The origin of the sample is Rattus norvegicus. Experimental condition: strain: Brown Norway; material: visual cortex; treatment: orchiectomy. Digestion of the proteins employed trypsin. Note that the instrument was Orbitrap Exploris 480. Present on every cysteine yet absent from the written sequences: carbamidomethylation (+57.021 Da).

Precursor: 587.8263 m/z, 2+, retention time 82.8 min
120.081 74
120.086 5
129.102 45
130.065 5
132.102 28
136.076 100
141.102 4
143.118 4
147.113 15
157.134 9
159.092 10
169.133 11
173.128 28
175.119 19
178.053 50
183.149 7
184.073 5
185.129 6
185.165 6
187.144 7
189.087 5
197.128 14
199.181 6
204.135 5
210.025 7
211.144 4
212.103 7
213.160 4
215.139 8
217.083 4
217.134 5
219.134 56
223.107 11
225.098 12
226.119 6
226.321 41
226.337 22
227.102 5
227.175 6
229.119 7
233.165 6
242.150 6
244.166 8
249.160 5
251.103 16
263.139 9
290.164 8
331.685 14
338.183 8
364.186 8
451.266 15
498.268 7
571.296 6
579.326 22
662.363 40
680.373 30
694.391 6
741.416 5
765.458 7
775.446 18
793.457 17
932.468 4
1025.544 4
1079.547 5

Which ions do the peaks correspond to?
mz,ion
132.10,y1
136.08,imm(Y)
187.14,internal TL-CO
197.13,internal TL-H2O
199.18,internal LL-CO
215.14,internal TL
219.13,y2
223.11,internal YS-CO
225.10,b2
227.18,internal LL
242.15,internal LQ
251.10,internal YS
290.16,b5(2+)
331.69,b6-H2O(2+)
338.18,b3
364.19,y3-H2O
451.27,b4
579.33,b5
662.36,b6-H2O
680.37,b6
765.46,a7
775.45,b7-H2O
793.46,b7
1025.54,b9-H2O

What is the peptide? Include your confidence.
HSLLQTLYSI (confidence 99%)

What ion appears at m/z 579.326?
Identity of m/z 579.326: b5 - the first 5 residues (HSLLQ), charge 1+.

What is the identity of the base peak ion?
The peak at m/z 136.076 belongs to imm(Y), i.e. the immonium ion of tyrosine.

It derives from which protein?
Ran GTPase-activating protein 1 (Rangap1, A0A0G2K5R3), residues 625 to 634; number of other genes with the same peptide: 1.